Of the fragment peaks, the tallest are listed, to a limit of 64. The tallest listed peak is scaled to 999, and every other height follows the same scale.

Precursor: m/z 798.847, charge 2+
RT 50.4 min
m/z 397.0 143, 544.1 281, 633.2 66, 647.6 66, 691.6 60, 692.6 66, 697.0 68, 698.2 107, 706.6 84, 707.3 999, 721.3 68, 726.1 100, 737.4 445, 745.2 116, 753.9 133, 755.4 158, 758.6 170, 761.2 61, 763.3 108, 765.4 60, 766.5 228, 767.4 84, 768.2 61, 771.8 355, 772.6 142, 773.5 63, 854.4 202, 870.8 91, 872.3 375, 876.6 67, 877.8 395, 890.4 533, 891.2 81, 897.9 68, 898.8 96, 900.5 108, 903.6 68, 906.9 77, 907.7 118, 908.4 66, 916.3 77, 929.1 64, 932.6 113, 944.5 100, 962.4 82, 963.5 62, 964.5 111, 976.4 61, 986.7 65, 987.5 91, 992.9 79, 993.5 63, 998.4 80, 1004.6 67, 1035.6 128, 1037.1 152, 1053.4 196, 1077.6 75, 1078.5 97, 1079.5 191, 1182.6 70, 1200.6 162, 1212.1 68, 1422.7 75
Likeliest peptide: SLTSEDSAVYFC[Trioxidation]AR
Certainty: good, 85%
Formula: C66H101N17O27S; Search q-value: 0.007; Measured neutral mass: 1595.679 Da; Residues the ladder does not order: L2-E5, A8-V9, C12-A13
Explained peaks:
| m/z | ion |
|---|---|
| 397.0 | y3 |
| 544.1 | y4 |
| 633.2 | b6 |
| 707.3 | y5 |
| 755.4 | y13++ |
| 763.3 | a8 |
| 872.3 | b9-H2O |
| 877.8 | y7 |
| 890.4 | b9 |
| 964.5 | y8 |
| 1053.4 | b10 |
| 1079.5 | y9 |
| 1182.6 | b11-H2O |
| 1200.6 | b11 |
| 1422.7 | b13 |

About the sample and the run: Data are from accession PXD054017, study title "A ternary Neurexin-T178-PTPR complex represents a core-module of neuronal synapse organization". Species listed for the study: Mus musculus and Rattus norvegicus. Recorded for this sample: material: brain membrane fraction; genotype: HA-CBLN1 knock-in; treatment: affinity purification with anti-HA-CBLN1; method: Orbitrap Elite, CID top10. Protein digestion was performed with trypsin. Fragment m/z values are accurate only to about 0.5.